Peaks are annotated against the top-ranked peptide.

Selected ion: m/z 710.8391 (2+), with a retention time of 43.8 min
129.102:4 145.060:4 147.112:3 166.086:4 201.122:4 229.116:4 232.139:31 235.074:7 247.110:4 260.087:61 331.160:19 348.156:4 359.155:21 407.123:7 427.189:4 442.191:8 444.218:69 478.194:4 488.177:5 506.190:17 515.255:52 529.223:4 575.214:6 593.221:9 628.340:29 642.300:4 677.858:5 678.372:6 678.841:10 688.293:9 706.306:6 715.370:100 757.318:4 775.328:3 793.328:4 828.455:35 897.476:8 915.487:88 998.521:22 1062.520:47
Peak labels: 232.139 (y2) | 444.218 (y4) | 515.255 (y5) | 628.340 (y6) | 715.370 (y7) | 828.455 (y8) | 915.487 (y9) | 1062.520 (y10) | 145.060 (b2) | 260.087 (b3) | 359.155 (b4) | 506.190 (b5) | 593.221 (b6) | 706.306 (b7) | 427.189 (y4-NH3) | 897.476 (y9-H2O) | 998.521 (y10-CH4SO) | 442.191 (b5-CH4SO) | 488.177 (b5-H2O) | 529.223 (b6-CH4SO) | 575.214 (b6-H2O) | 688.293 (b7-H2O) | 775.328 (b8-H2O) | 331.160 (a4) | 478.194 (a5) | 678.841 (precursor-CH4SO²⁺) | 201.122 (internal SL) | 235.074 (internal M(+15.99)S) | 247.110 (internal VM(+15.99)) | 348.156 (internal M(+15.99)SL)
Sequence: SGDVM(+15.99)SLSLAPDGR
Match confidence: near certain, 99%
Formula: C57H97N17O23S
Matched intensity: 94%

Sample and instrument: The origin of the sample is Homo sapiens. Fragmentation by HCD.